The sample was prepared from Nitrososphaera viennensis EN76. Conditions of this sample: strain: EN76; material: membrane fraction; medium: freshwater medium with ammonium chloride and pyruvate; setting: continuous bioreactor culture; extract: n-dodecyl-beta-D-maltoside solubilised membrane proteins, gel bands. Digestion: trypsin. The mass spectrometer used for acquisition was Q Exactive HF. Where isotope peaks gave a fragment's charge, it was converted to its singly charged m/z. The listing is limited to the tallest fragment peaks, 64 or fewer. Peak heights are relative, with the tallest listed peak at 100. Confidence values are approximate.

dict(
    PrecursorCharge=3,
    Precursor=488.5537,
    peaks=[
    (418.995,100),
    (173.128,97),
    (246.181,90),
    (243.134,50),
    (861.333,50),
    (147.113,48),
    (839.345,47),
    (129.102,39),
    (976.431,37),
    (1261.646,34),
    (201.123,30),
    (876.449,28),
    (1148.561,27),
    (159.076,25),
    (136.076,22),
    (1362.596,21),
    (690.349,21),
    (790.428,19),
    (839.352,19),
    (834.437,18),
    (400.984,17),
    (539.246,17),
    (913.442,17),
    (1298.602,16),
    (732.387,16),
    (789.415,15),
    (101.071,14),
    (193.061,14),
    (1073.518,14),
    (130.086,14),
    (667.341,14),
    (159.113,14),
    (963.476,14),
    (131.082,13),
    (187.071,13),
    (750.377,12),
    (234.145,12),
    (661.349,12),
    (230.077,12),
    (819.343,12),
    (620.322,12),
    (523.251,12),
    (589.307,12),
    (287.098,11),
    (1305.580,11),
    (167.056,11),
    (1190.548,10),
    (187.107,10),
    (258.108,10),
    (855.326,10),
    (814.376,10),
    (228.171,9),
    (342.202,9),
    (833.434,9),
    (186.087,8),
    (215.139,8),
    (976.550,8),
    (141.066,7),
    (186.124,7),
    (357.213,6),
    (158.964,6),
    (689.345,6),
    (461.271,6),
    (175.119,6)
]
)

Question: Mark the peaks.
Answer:
147.113	y1 +K
539.246	y4 +YND
667.341	y5 +K
814.376	y6 +M[+15.9949]
1190.548	y9 +NVY
1305.580	y10 +D
1362.596	y11 +G
159.076	b2 +TG
129.102	y1-H2O
130.086	y1-NH3
750.377	y6-CH4SO
913.442	y7-CH4SO
1298.602	y11-CH4SO
141.066	b2-H2O
131.082	a2
136.076	immonium Y

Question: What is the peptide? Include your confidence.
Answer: TGDNVYM[+15.9949]KYNDK [98%]

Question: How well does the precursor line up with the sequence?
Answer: The calculated m/z equals 488.5539; accordingly, the error equals -0.4 ppm.